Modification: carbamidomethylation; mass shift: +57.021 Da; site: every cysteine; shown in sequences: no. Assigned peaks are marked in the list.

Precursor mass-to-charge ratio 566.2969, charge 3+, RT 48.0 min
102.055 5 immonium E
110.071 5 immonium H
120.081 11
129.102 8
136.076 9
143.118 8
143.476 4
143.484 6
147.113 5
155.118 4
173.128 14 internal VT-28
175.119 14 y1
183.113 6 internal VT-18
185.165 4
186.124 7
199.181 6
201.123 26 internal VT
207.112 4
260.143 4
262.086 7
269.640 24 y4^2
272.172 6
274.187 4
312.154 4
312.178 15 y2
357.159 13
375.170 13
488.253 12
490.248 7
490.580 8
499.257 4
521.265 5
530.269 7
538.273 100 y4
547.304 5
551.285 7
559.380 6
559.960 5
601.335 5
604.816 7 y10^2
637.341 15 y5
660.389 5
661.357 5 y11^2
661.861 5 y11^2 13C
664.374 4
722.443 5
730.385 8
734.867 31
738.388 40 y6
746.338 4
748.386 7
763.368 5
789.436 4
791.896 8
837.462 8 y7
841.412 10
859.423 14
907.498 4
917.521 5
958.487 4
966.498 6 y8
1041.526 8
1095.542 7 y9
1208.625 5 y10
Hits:
* [+28.0313]-LSM[+15.9949]IIEEVTVPEHR (confidence 90%)
Formula: C74H125N19O24S
Theoretical neutral mass: 1695.8866 Da
Explained intensity: 49%
Cleavages seen: 10 of 13
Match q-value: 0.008
From protein: Condensin complex subunit capg-1 (capg-1, G5EFJ4)
Position in protein: 140-153
Taxon: Caenorhabditis elegans
Observed mass: 1695.869 Da
Stretches of unproven order: L1-M3, P11-E12

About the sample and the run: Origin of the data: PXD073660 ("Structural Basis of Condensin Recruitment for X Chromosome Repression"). Sampled organism(s): Caenorhabditis elegans. Sample conditions: treatment: BS3 cross-linking; dose: 0.5 mM BS3; extract: in-gel trypsin digest of cross-linked bands. Proteins were proteolysed with trypsin. The measurements were made on Orbitrap Ascend.